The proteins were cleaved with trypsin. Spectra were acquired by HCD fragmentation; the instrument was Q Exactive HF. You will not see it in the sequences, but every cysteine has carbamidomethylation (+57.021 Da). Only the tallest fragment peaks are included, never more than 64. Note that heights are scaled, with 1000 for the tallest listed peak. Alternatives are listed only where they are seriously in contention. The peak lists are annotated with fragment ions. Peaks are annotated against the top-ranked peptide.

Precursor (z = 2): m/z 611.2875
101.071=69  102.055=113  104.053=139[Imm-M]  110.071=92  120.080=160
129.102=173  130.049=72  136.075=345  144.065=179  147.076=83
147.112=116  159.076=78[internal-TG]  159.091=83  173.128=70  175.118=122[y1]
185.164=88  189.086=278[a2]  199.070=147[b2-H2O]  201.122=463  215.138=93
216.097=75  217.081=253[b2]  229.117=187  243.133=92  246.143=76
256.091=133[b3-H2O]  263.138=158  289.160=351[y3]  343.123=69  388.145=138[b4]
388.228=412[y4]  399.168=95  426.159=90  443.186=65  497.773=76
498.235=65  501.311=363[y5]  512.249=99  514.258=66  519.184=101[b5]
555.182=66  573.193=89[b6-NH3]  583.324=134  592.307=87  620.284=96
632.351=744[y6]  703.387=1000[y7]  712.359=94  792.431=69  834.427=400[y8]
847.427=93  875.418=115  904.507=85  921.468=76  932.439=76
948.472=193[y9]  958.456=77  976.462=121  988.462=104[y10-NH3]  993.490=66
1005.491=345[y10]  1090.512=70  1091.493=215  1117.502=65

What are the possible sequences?
DTGNMAMIVGGR - almost certain, 99%

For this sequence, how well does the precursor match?
Theory gives m/z 611.2894; the error is then -3.1 ppm.

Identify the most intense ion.
The signal at m/z 703.387 corresponds to y7, namely the last 7 residues (AMIVGGR), charge 1+.

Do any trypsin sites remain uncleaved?
No missed sites.

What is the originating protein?
40S ribosomal protein S4 (LOC116290685, A0A6P8HDA6, Actinia tenebrosa), residues 204 to 215.